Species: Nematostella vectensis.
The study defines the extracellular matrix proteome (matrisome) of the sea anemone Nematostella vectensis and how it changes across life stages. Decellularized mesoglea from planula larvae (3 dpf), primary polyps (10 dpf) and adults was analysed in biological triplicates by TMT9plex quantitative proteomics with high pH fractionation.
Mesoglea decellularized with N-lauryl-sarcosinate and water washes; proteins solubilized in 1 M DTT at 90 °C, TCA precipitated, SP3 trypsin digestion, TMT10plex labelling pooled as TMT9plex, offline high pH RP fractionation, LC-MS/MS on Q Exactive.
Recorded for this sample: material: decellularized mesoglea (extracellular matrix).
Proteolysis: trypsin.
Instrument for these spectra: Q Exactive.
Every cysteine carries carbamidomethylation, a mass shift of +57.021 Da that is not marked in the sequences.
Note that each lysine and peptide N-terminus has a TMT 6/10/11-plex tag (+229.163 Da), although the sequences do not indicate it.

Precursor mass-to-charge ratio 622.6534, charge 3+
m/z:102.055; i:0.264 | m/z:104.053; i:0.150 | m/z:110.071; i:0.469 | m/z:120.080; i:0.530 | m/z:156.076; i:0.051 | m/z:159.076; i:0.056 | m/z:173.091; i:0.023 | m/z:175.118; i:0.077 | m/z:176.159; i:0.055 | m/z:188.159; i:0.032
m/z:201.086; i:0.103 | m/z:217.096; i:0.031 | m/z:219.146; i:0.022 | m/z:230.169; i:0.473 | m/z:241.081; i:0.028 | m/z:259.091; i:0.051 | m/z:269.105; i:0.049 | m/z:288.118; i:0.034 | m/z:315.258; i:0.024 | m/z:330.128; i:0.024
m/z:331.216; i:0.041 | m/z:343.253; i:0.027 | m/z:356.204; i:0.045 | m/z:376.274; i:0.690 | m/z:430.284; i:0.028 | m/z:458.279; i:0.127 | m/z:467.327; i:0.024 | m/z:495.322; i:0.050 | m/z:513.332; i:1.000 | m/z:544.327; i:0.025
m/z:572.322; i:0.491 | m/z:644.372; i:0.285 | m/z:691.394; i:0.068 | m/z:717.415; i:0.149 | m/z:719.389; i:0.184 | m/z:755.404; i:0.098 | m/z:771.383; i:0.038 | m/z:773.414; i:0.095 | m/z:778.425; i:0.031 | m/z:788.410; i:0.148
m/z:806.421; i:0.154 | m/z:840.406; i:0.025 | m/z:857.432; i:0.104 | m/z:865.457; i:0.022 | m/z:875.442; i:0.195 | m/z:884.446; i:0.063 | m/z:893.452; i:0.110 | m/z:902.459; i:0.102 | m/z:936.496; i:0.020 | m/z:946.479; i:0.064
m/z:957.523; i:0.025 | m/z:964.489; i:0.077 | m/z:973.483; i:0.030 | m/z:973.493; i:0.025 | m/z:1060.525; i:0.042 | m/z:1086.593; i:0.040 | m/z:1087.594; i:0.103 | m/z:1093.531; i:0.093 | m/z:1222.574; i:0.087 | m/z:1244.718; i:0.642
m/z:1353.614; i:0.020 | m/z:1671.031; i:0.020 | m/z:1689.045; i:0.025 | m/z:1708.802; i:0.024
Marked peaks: 376.274 (y1); 513.332 (y2); 644.372 (y3); 773.414 (y4); 902.459 (y5); 973.493 (y6); 1060.525 (y7); 458.279 (b2); 572.322 (b3); 719.389 (b4); 806.421 (b5); 893.452 (b6); 964.489 (b7); 1093.531 (b8); 1222.574 (b9); 1353.614 (b10); 495.322 (y2-H2O); 755.404 (y4-H2O); 884.446 (y5-H2O); 788.410 (b5-H2O); 875.442 (b6-H2O); 946.479 (b7-H2O); 331.216 (a1); 430.284 (a2); 544.327 (a3); 691.394 (a4); 778.425 (a5); 865.457 (a6); 936.496 (a7); 159.076 (SA internal); 173.091 (AE-CO internal); 201.086 (AE internal); 241.081 (EE-H2O internal); 259.091 (EE internal); 269.105 (MH internal); 288.118 (SAE internal); 330.128 (AEE internal); 102.055 (E immonium); 104.053 (M immonium); 110.071 (H immonium); 120.080 (F immonium); 230.169 (whole tag)
Suggested sequence: EVNFSSAEEMHK
Certainty: 0.99
PTMs: only the fixed ones | Calculated monoisotopic mass: 1864.9395 Da | Mass error: -0.6 ppm | Matched intensity: 81% | Cleavages seen: 10 of 11 | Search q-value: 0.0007 | From protein: Phosphodiesterase delta-like protein (NEMVEDRAFT_v1g189274, A7SFK7) | Protein's organism: Nematostella vectensis | Neutral mass: 1864.938 Da